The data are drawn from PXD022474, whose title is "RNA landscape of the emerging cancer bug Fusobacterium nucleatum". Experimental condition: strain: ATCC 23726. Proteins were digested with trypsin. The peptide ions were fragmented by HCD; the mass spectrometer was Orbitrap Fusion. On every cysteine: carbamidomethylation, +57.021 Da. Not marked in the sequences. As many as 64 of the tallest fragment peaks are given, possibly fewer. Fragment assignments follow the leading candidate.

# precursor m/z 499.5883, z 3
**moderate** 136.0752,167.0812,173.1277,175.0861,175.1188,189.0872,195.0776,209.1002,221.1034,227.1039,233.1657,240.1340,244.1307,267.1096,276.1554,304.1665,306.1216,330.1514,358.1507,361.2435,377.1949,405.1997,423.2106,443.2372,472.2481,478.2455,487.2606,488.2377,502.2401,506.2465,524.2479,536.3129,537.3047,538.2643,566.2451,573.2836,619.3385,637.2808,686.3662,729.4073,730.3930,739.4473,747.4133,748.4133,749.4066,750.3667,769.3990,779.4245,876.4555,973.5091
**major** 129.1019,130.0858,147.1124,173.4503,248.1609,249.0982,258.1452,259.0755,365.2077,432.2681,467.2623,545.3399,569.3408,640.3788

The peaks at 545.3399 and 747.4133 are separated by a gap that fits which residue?
The step is 202.0734; tryptophan (W) with oxidation has residue mass 202.0742 and matches it.

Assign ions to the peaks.
175.1188 y1 | 545.3399 y4 | 747.4133 y5 | 876.4555 y6 | 973.5091 y7 | 487.2606 y7(2+) | 267.1096 b2 | 524.2479 b5 | 729.4073 y5-H2O | 730.3930 y5-NH3 | 365.2077 y5-H2O(2+) | 249.0982 b2-H2O | 306.1216 b3-H2O | 240.1340 internal GVT-H2O | 258.1452 internal GVT

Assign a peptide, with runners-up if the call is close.
- EHGVTPEW(+15.99)IKER | very likely, 90%

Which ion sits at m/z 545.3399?
Ion y4 is the peak at m/z 545.3399: the last 4 residues (IKER), charge 1+.

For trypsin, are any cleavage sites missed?
The enzyme failed to cut after K10, giving a count of 1.